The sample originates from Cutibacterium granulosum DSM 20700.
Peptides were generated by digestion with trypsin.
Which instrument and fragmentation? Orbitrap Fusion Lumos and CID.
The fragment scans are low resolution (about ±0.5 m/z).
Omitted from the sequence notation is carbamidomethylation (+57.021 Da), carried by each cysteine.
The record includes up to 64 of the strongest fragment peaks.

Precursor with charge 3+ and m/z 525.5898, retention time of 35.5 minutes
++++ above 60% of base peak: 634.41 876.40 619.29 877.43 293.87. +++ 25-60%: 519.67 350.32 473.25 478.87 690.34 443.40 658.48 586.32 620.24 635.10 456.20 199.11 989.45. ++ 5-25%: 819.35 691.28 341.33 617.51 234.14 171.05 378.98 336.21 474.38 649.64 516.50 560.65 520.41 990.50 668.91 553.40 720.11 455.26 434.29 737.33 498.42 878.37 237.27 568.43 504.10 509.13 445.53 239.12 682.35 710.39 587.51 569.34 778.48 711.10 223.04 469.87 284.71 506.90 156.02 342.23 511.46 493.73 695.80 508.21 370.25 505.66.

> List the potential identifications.
HTPHLLGEAYNWH
Probability: 0.99

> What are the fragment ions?
156.02 y(1)
456.20 y(3)
619.29 y(4)
690.34 y(5)
819.35 y(6)
876.40 y(7)
989.45 y(8)
668.91 y(11)^2
239.12 b(2)
336.21 b(3)
473.25 b(4)
237.27 b(4)^2
586.32 b(5)
293.87 b(5)^2
350.32 b(6)^2
378.98 b(7)^2
443.40 b(8)^2
478.87 b(9)^2
560.65 b(10)^2
617.51 b(11)^2
455.26 b(4)-H2O
341.33 b(6)-H2O^2
434.29 b(8)-H2O^2
469.87 b(9)-H2O^2
710.39 b(12)^2 or y(12)-H2O^2
519.67 p-H2O^3
474.38 b(4) 13C
587.51 b(5) 13C
620.24 y(4) 13C
691.28 y(5) 13C
877.43 y(7) 13C
990.50 y(8) 13C

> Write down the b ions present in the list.
b2, b3, b4, b5, b6, b7, b8, b9, b10 and b11.

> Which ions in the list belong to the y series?
y1, y3, y4, y5, y6, y7, y8 and y11.